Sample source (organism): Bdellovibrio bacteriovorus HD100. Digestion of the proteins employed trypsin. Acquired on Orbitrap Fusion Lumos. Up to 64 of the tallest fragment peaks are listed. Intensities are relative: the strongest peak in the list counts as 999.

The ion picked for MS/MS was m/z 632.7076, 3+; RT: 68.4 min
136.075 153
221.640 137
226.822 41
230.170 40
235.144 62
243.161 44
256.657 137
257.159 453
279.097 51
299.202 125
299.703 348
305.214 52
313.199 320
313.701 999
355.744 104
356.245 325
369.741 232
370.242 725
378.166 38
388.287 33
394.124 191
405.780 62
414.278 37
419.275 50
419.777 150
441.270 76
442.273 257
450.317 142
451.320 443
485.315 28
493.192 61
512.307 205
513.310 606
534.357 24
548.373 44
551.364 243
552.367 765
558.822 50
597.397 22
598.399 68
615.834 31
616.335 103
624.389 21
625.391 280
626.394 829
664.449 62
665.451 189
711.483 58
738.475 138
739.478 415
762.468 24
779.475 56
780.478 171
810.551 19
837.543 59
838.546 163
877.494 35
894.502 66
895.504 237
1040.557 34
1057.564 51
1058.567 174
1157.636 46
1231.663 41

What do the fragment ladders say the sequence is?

The 3+ precursor at m/z 632.7076 corresponds to a neutral mass of 1895.101 Da.

In the y series, reading runs from the C-terminus and begins at water plus a proton (19.018):
y1 451.320: +432.302 = K(+304.21)
y2 552.367: +101.047 = T
y3 665.451: +113.084 = L/I
y4 780.478: +115.027 = D
y5 895.504: +115.026 = D
y6 1058.567: +163.063 = Y
y7 1157.636: +99.069 = V
Between the last y ion and the whole peptide (MH+): 738.47 = a gap (residues unknown)

b ions in order from the N-terminus, measured from a proton (1.007):
b1 442.273: +441.266 = H with the terminal +304.21
b2 513.310: +71.037 = A
b3 626.394: +113.084 = L/I
b4 739.478: +113.084 = L/I
b5 838.546: +99.068 = V
b ion 1231.663: +393.117 = a gap (residues unknown)
From the last b ion to the whole peptide (MH+ - H2O): 646.43 = a gap (residues unknown)

The peptide that matches is (tmtpro)-HALIVYDDLTK(tmtpro), with a calculated mass of 1895.101 Da. Telling L from I takes more than these masses.

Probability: 99%
Ion assignments:
- y1, 451.32
- y2, 552.37
- y3, 665.45
- y4, 780.48
- y5, 895.50
- y6, 1058.57
- y7, 1157.64
- b1, 442.27
- b1 2+, 221.64
- b2, 513.31
- b2 2+, 257.16
- b3, 626.39
- b3 2+, 313.70
- b4, 739.48
- b4 2+, 370.24
- b5, 838.55
- b5 2+, 419.78
- b7 2+, 558.82
- b8, 1231.66
- b8 2+, 616.34
- y2-H2O, 534.36
- y4-H2O, 762.47
- y5-H2O, 877.49
- y6-H2O, 1040.56
- a1, 414.28
- a2, 485.32
- a3, 598.40
- a4, 711.48
- a5, 810.55
- int(YD), 279.10
- int(VYD), 378.17
- int(YDD), 394.12
- int(VYDD), 493.19
- imm(Y), 136.08
- intact tag, 305.21